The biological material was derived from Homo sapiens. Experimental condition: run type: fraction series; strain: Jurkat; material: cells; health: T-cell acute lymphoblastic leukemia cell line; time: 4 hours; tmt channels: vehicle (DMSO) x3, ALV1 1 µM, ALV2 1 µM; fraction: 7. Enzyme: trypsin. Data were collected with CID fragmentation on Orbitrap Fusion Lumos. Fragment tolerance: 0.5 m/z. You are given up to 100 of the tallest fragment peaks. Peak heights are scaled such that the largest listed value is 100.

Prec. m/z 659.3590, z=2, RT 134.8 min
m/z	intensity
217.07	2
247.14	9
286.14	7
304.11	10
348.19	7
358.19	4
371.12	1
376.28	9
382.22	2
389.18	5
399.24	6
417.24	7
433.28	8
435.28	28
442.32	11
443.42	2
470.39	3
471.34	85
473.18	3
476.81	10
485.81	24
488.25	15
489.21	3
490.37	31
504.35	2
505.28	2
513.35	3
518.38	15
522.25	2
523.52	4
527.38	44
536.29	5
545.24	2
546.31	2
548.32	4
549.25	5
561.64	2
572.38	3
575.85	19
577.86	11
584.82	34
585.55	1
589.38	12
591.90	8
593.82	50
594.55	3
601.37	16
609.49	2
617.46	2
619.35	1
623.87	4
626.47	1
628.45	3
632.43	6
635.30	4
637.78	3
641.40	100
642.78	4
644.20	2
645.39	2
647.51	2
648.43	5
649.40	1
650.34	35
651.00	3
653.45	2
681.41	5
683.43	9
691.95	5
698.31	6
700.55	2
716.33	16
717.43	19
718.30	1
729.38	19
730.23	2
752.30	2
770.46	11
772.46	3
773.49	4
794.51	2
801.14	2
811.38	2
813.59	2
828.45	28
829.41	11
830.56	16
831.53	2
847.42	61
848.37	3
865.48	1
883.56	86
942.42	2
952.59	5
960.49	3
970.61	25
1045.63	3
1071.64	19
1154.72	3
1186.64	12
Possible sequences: {"[+229.1629]-QIPDSLSTDL": 0.99}
Mods: a TMT 6/10/11-plex tag on the N-terminus
Formula: C54[13C]4H97N12[15N]O21
Error: +0.6 ppm
Explained intensity: 37%
Cleavages seen: 8 of 9
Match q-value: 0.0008
Taxon: Homo sapiens
Residues whose order the peaks leave open: P3-D4
Peaks accounted for:
  247.14 y2
  348.19 y3
  358.19 b1
  417.24 y4-H2O
  435.28 y4
  471.34 b2
  548.32 y5
  635.30 y6
  650.34 precursor-H2O++
  683.43 b4
  770.46 b5
  847.42 y8
  848.37 y8 M+1
  883.56 b6
  952.59 b7-H2O
  960.49 y9
  970.61 b7
  1071.64 b8
  1186.64 b9